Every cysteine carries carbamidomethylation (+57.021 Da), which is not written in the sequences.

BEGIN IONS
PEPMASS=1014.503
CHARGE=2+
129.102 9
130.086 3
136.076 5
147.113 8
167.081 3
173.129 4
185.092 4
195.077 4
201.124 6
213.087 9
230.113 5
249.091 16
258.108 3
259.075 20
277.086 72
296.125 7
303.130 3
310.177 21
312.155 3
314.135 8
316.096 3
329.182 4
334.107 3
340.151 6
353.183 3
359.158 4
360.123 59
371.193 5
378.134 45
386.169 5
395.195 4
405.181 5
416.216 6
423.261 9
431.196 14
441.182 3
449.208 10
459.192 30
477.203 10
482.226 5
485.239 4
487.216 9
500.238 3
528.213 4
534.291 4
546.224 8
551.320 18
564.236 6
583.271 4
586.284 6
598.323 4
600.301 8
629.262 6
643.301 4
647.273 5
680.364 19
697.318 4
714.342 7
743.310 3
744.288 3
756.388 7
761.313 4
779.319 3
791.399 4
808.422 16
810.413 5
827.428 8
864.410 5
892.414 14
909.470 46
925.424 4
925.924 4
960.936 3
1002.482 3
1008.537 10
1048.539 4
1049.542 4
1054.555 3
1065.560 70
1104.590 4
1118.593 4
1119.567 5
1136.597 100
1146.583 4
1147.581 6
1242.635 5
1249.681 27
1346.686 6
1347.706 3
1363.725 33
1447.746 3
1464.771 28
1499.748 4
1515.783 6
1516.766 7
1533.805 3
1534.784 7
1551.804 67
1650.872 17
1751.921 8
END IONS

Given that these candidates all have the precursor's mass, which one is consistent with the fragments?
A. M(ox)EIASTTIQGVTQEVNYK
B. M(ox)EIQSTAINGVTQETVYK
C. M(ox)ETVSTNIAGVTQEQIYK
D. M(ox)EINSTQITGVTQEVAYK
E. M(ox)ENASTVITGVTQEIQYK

M(ox)ETVSTNIAGVTQEQIYK, option C. The counts of b and y ions that match are 6 for A, 4 for B, 22 for C, 4 for D and 11 for E.

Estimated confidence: very strong
Peaks accounted for: y10 at 1136.597 | b2 at 277.086 | y9 at 1065.560 | y14 at 1551.804 | b3-H2O at 360.123 | y7 at 909.470 | b3 at 378.134 | y12 at 1363.725 | b4-H2O at 459.192 | y13 at 1464.771 | y11 at 1249.681 | y2 at 310.177 | b2-H2O at 259.075 | y5 at 680.364 | y4 at 551.320 | y15 at 1650.872 | y6 at 808.422 | a2 at 249.091 | b8 at 892.414 | y8 at 1008.537 | a4 at 449.208 | b4 at 477.203 | b2-CH4SO at 213.087 | int. TQEQ at 487.216 | y3 at 423.261 | y1-H2O at 129.102 | y1 at 147.113 | b3-CH4SO at 314.135 | b5-H2O at 546.224 | y16 at 1751.921 | y14-NH3 at 1534.784 | int. STNI at 416.216 | int. TV at 201.124 | y12-NH3 at 1346.686 | b5 at 564.236 | int. QEQ at 386.169 | int. TQ at 230.113 | a8 at 864.410 | int. EQI at 371.193 | b6-H2O at 647.273 | imm. Y at 136.076 | y4-NH3 at 534.291 | b7-H2O at 761.313 | int. TQE at 359.158 | int. TNI at 329.182 | y9-NH3 isotope at 1049.542 | y6-NH3 at 791.399 | y10-H2O at 1118.593 | y9-NH3 at 1048.539 | int. TV-CO at 173.129 | int. STN at 303.130 | int. QE at 258.108 | int. EQI-H2O at 353.183 | b7 at 779.319 | y14-H2O at 1533.805 | y12-NH3 isotope at 1347.706 | b5-CH4SO at 500.238 | y13-NH3 at 1447.746 | y1-NH3 at 130.086